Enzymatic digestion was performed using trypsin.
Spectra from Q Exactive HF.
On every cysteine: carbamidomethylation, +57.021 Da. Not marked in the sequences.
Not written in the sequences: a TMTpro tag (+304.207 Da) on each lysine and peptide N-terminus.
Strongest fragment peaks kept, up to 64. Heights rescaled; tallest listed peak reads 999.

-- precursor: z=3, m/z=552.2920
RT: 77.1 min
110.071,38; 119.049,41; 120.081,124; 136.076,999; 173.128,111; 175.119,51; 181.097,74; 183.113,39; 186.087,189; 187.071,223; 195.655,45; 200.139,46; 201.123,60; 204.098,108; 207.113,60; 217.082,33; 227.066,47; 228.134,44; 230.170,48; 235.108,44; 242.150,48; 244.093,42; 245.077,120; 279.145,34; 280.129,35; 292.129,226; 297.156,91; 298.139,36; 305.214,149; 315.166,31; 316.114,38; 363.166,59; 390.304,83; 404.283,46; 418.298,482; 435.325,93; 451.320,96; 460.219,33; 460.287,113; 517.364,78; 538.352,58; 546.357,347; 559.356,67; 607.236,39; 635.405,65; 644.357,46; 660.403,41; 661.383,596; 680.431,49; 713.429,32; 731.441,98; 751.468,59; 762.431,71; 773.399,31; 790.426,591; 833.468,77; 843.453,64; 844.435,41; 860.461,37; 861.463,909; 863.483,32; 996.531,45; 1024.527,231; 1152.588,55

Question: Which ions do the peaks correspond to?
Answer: 204.098 y2 +QG; 418.298 b1 +L; 546.357 b2 +Q; 661.383 b3 +D; 790.426 b4 +E; 861.463 b5 +A; 1024.527 b6 +Y; 1152.588 b7 +Q; 186.087 y2-H2O; 187.071 y2-NH3; 644.357 b3-NH3; 773.399 b4-NH3; 843.453 b5-H2O; 844.435 b5-NH3; 390.304 a1; 762.431 a4; 833.468 a5; 996.531 a6; 173.128 internal SL-CO; 183.113 internal SL-H2O; 200.139 internal QV-CO; 201.123 internal SL; 207.113 internal AY-CO; 217.082 internal DE-CO; 227.066 internal DE-H2O; 228.134 internal QV; 235.108 internal AY; 242.150 internal LQ; 244.093 internal QD; 245.077 internal DE; 292.129 internal YQ; 297.156 internal QVS-H2O; 315.166 internal QVS; 316.114 internal DEA; 363.166 internal AYQ; 136.076 imm Y; 305.214 intact tag

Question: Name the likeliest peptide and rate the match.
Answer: LQDEAYQVSLQG
Match confidence: secure, 99%
Other possibilities: nothing close

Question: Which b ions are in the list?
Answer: b1, b2, b3, b4, b5, b6 and b7.

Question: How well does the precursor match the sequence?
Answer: Since the calculated m/z is 552.2918, the error works out to +0.4 ppm.